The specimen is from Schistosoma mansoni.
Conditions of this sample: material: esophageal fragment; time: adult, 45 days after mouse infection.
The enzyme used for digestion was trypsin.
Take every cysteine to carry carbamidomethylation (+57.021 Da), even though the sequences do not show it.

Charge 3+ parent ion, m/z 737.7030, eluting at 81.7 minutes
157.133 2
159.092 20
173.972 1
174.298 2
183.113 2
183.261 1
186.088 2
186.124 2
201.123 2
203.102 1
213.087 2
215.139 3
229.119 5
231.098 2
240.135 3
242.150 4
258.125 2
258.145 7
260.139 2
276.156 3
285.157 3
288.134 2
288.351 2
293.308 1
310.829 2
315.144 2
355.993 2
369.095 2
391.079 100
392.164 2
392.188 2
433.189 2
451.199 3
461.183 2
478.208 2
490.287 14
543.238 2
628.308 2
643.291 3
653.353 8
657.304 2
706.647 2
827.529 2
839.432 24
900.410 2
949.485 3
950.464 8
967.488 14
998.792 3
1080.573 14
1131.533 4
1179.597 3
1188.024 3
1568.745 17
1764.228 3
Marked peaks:
y(2) +EK 276.16
y(4) +TI 490.29
y(5) +Y 653.35
y(6) +W 839.43
y(7) +Q 967.49
y(8) +L 1080.57
b(2) +LD 229.12
b(10) 1131.53
y(2)-H2O 258.15
y(7)-H2O 949.49
y(7)-NH3 950.46
b(6)-H2O 643.29
b(8)-H2O 900.41
a(2) 201.12
int. AN 186.09
int. TT 203.10
int. TE-H2O 213.09
int. TI 215.14
int. TE 231.10
int. LQ 242.15
int. WA 258.13
int. TW-CO 260.14
int. ANV 285.16
int. TW 288.13
int. QW 315.14
int. WYT-H2O 433.19
int. WYT 451.20
int. QWY 478.21
immonium W 159.09
Putative peptide: LDTETTWANVLQWYTIEK [fairly high]
Modified residues: none; Calculated monoisotopic mass: 2210.0895 Da; Bond coverage: 7 of 17; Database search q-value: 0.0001